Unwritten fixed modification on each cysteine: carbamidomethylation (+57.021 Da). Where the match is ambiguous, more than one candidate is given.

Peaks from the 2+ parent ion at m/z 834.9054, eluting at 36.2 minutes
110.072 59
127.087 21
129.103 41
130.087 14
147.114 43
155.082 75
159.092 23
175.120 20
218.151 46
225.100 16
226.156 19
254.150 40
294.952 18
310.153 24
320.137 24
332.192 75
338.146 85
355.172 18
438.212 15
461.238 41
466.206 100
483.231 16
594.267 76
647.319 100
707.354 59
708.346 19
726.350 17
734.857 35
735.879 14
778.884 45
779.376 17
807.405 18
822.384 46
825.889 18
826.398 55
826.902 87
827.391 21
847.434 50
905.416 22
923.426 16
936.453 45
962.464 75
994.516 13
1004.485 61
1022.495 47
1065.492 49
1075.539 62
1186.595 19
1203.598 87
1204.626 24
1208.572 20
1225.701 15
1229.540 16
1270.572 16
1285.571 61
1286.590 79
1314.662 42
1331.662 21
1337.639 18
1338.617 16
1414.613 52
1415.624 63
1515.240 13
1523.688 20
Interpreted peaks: 147.114 = y1 +K, 218.151 = y2 +A, 332.192 = y3 +N, 461.238 = y4 +E, 647.319 = y5 +W, 847.434 = y7 +TV, 962.464 = y8 +D, 1075.539 = y9 +L, 1203.598 = y10 +Q, 1331.662 = y11 +Q, 734.857 = y12(2+) +H, 338.146 = b3 +(+42.01)-ASH, 466.206 = b4 +Q, 594.267 = b5 +Q, 707.354 = b6 +L, 822.384 = b7 +D, 923.426 = b8 +T, 1022.495 = b9 +V, 1208.572 = b10 +W, 129.103 = y1-H2O, 130.087 = y1-NH3, 1186.595 = y10-NH3, 726.350 = y12-NH3(2+), 320.137 = b3-H2O, 905.416 = b8-H2O, 1004.485 = b9-H2O, 310.153 = a3, 438.212 = a4, 826.398 = p-NH3(2+), 225.100 = internal-SH, 110.072 = imm(H), 159.092 = imm(W), 826.902 = p-NH3(2+) M+1
Peptide call: (+42.01)-ASHQQLDTVWENAK, very strong, 99%
Calculated monoisotopic mass: 1667.7903 Da | Precursor error: +3.5 ppm | Bond coverage: 12 of 13 | From protein: Ecto-ADP-ribosyltransferase 3 (ART3, Q13508) | Residues: 61-74 | Precursor neutral mass: 1667.796 Da | Stretches of unproven order: A1-S2

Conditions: Sample origin: Homo sapiens. The peptides come from proteins digested with trypsin. The experiment used HCD for fragmentation.